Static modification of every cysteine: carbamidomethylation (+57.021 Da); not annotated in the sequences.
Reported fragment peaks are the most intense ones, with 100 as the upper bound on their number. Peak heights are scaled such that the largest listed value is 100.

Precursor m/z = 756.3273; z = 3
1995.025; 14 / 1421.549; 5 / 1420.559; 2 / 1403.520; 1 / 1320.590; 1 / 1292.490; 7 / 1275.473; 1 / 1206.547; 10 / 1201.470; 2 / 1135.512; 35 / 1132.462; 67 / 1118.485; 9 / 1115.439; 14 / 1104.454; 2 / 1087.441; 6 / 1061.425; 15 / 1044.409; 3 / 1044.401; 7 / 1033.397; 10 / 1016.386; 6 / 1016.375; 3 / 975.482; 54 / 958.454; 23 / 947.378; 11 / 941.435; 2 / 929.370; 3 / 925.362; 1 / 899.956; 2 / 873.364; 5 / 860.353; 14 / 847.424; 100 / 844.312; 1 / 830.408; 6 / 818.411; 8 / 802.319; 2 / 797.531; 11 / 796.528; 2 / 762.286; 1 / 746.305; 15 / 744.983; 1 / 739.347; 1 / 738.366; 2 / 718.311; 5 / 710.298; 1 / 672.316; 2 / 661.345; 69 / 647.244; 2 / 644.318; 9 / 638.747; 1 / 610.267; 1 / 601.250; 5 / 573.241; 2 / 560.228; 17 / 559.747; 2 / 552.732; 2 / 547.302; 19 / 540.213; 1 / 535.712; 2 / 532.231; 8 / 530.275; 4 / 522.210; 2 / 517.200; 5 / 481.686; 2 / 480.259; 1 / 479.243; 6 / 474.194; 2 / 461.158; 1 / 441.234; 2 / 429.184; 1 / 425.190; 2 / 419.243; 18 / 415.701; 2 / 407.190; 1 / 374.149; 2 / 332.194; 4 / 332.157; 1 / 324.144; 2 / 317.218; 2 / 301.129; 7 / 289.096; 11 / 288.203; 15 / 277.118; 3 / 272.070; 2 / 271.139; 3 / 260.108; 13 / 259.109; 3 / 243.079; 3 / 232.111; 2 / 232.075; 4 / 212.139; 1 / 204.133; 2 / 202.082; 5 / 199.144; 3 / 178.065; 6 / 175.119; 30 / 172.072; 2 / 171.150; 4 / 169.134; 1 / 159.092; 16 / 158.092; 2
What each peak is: 158.09 = y(1)-17; 159.09 = imm(W); 175.12 = y(1); 202.08 = int(NS); 232.08 = int(AC); 232.11 = a(2); 260.11 = b(2); 288.20 = y(2); 289.10 = int(CQ); 301.13 = int(YH); 324.14 = int(HW); 374.15 = int(NQM); 415.70 = y(6)-17^2; 419.24 = y(3); 429.18 = int(QWN); 461.16 = int(CYH); 474.19 = b(7)^2; 522.21 = b(8)-18^2; 530.28 = y(4)-17; 532.23 = a(4); 547.30 = y(4); 559.75 = y(8)-17^2; 560.23 = b(4); 601.25 = int(YHWN); 644.32 = y(5)-17; 661.35 = y(5); 718.31 = a(5); 746.31 = b(5); 847.42 = y(6); 860.35 = b(6); 929.37 = b(7)-18; 947.38 = b(7); 958.45 = y(7)-17; 975.48 = y(7); 1044.40 = b(8)-17; 1061.43 = b(8); 1115.44 = b(9)-17; 1118.49 = y(8)-17; 1132.46 = b(9); 1135.51 = y(8); 1206.55 = y(9); 1275.47 = b(10)-17; 1292.49 = b(10); 1320.59 = y(10); 1403.52 = b(11)-17; 1420.56 = b(11)
Best candidate: VCYHWNSNACQWNQMIR (confident)
Modifications: only the fixed ones
Elemental formula: C97H139N31O27S3
Precursor error: -0.8 ppm
Backbone bonds with an ion: 14 of 16
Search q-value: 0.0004
Protein: UMOD/GP2/OIT3-like D8C domain-containing protein (NEMVEDRAFT_v1g9145, A7T741)
Observed mass: 2265.960 Da
Order not shown by the fragments: V1-C2, Y3-H4

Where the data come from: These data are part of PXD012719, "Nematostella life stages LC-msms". The sample material stems from Nematostella vectensis. Protease used: trypsin. Spectra were acquired on Q Exactive. Fragment peaks have been charge-reduced to 1+ wherever their charge could be determined.